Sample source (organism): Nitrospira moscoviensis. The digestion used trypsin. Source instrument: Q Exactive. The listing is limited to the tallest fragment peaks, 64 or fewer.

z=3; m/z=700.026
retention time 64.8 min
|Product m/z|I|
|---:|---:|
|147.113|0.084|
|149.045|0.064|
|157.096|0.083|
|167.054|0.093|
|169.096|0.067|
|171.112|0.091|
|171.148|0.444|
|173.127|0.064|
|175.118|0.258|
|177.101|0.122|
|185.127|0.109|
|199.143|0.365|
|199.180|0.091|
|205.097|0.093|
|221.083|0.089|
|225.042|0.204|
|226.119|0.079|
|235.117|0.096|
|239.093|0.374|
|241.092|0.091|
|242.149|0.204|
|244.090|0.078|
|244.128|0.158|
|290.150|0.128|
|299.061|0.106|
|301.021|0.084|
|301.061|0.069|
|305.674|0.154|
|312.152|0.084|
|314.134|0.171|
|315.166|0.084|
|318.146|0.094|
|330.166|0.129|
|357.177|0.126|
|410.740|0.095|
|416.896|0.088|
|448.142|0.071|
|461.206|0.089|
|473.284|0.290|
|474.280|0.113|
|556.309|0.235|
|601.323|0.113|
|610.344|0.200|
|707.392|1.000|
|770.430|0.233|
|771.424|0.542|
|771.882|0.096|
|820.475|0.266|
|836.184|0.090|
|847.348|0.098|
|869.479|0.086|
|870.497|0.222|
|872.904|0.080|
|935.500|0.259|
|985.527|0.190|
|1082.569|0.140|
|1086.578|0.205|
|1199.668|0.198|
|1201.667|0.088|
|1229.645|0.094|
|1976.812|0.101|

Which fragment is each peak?
y1 175.118; y4 473.284; y5 610.344; y5++ 305.674; y6 707.392; y7 820.475; y7++ 410.740; y8 935.500; y9 1082.569; y10 1229.645; y13++ 771.882; b2 242.149; b3 357.177; b5 556.309; internal PSE 314.134; internal DKA 315.166

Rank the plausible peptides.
{"LQDKAPSEFFDLPHGLQR": "99%"}

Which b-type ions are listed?
b2, b3 and b5.